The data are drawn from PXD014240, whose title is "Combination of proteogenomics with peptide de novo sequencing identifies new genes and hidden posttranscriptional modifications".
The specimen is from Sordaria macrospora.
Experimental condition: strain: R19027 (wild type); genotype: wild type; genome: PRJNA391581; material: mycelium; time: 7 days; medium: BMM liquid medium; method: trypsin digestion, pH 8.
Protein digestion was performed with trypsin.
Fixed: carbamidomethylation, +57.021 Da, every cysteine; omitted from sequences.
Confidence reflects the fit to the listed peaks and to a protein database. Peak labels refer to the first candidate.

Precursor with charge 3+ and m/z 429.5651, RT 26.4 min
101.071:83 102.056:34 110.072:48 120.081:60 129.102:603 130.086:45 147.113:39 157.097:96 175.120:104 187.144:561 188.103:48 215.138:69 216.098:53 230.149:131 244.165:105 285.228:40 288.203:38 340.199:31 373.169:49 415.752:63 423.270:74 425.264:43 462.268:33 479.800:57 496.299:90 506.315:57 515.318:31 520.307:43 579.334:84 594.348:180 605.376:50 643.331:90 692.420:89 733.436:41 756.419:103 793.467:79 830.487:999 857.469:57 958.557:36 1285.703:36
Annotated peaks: 187.144 [a2]; 175.120 [y1]; 756.419 [y6]; 643.331 [y5]; 496.299 [y4]; 692.420 [y6-CH4SO]; 579.334 [y5-CH4SO]; 793.467 [y7-CH4SO]; 215.138 [b2]; 857.469 [y7]; 110.072 [H immonium]; 425.264 [y3]; 288.203 [y2]
Best match: TLNTTLM[Oxidation]AHIR
Match probability: 0.90
Modified residues: oxidation on M7; Molecular formula: C54H95N17O17S; Mass error: -6.0 ppm; Share of listed intensity explained: 32%; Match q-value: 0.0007; Protein: dynamin GTPase (SMACR_08468, A0A8S8ZH50); Residues: 300-310; Precursor neutral mass: 1285.673 Da; Residues the ladder does not order: T1-L2, N3-T4